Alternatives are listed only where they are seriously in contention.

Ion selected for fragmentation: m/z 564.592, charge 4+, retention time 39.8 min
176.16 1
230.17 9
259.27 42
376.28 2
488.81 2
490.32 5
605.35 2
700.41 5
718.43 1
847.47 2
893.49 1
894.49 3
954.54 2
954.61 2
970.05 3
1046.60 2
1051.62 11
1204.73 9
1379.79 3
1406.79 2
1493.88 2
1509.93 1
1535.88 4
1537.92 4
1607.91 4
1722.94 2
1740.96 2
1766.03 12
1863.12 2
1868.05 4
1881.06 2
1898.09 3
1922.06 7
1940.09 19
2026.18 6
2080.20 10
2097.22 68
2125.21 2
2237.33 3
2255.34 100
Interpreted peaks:
2255.34,precursor
1766.03,b9
1051.62,b5
1204.73,y6
230.17,tag ion
490.32,y2
700.41,y4-H2O
1537.92,b7
1406.79,y8
605.35,y3
1863.12,y10
376.28,y1
847.47,y5
1509.93,a7
718.43,y4
Best match: (+229.16)-YK(+229.16)VSDK(+229.16)EIDNK(+229.16) [99%]
PTMs: a TMT 6/10/11-plex tag on the N-terminus, a TMT 6/10/11-plex tag on K2, a TMT 6/10/11-plex tag on K6 and a TMT 6/10/11-plex tag on K11
Formula: C90[13C]16H175N19[15N]4O29
Monoisotopic mass: 2254.3344 Da
Intensity explained: 46%
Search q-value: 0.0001
Protein match: Foldase protein PrsA (prsA, P24327)
Protein's organism: Bacillus subtilis
Neutral mass: 2254.339 Da

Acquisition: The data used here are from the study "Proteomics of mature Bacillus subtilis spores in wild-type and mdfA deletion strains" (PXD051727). Source organism: Bacillus subtilis PY79. Spores lysed in 8 M urea, reduced with TCEP, alkylated with chloroacetamide, digested with LysC and trypsin, C18 desalted, TMT10plex labelled, high-pH reversed-phase fractionated into 8 fractions; nano-UPLC C18 with Orbitrap Fusion Lumos HCD data-dependent acquisition. Experimental condition: strain: PY79; material: mature spores; extract: high pH reversed-phase peptide fraction; fraction: 5. The digesting enzyme was trypsin.